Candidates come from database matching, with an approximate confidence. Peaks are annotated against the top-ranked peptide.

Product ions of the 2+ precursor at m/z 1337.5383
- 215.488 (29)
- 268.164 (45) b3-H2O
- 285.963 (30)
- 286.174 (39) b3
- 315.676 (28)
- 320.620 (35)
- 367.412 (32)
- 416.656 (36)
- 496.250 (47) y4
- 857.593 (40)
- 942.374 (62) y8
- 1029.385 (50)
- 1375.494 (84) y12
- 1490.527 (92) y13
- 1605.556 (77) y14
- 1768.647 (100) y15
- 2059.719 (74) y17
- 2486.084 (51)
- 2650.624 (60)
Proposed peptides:
#1 VSVLDTYQYDDGC[Carbamidomethyl]ESC[Carbamidomethyl]GNDSFSR [0.90]
Mass error: +0.9 ppm
Share of listed intensity explained: 61%
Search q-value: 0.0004
Precursor neutral mass: 2673.062 Da

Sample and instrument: Protein digestion was performed with trypsin. Mass spectrometer: Q Exactive. Fragmentation method: HCD.